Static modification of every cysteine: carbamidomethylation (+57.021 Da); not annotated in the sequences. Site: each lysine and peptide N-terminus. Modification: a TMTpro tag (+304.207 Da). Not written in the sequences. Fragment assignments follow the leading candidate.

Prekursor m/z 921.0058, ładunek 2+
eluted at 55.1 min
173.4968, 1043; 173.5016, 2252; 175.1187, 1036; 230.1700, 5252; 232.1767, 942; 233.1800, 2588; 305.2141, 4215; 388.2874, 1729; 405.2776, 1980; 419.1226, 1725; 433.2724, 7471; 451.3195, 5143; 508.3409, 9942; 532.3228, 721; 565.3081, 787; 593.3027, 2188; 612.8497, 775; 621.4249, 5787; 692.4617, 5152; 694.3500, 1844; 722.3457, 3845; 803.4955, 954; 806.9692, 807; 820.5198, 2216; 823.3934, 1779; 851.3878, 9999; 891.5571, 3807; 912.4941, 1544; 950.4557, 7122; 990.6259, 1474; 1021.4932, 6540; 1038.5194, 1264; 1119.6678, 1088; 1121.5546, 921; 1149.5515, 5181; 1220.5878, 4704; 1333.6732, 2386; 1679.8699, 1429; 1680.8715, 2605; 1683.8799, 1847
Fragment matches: y_1 +K at 451.3195 | y_2 +G at 508.3409 | y_3 +L at 621.4249 | y_4 +A at 692.4617 | y_5 +Q at 820.5198 | y_6 +A at 891.5571 | y_7 +V at 990.6259 | y_8 +E at 1119.6678 | b_1 +Q at 433.2724 | b_2 +C at 593.3027 | b_3 +E at 722.3457 | b_4 +E at 851.3878 | b_5 +V at 950.4557 | b_6 +A at 1021.4932 | b_7 +Q at 1149.5515 | b_8 +A at 1220.5878 | b_9 +L at 1333.6732 | y_5-NH3 at 803.4955 | a_1 at 405.2776 | a_2 at 565.3081 | a_3 at 694.3500 | a_4 at 823.3934 | a_7 at 1121.5546 | prec-NH3++ at 912.4941 | int. CEE at 419.1226 | cleaved tag at 305.2141
Interpretation: QCEEVAQALGK (almost certain)
PTMs: only the fixed ones
Elemental formula: C66[13C]14H135N17[15N]4O25S
Error: -2.1 ppm
Organism: Rattus norvegicus
Precursor neutral mass: 1839.997 Da
Stretches of unproven order: none

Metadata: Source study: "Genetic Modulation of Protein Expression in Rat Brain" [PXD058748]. The sample was taken from Rattus norvegicus. Recorded for this sample: material: whole brain. The enzyme used for digestion was trypsin. The instrument in this experiment was Orbitrap Fusion; ions were fragmented by HCD.